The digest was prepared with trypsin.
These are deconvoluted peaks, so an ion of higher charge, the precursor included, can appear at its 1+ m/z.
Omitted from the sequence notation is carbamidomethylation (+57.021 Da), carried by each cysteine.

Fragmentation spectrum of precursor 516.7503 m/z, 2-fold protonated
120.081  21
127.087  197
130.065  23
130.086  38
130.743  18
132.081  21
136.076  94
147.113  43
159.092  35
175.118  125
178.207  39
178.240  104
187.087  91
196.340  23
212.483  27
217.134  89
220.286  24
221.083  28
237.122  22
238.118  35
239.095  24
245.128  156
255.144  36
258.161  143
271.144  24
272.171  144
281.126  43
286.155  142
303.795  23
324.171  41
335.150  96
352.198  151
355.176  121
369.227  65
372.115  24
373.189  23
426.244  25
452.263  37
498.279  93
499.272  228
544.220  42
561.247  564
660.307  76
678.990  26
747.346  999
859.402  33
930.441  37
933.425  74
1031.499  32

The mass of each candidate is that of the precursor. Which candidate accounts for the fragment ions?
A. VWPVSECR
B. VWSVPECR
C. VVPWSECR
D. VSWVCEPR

Option B.

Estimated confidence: 0.99
Fragment assignments: 175.12 -> y1 | 335.15 -> y2 | 561.25 -> y4 | 281.13 -> y4(2+) | 660.31 -> y5 | 747.35 -> y6 | 933.43 -> y7 | 286.16 -> b2 | 373.19 -> b3 | 544.22 -> y4-NH3 | 355.18 -> b3-H2O | 258.16 -> a2 | 159.09 -> imm(W)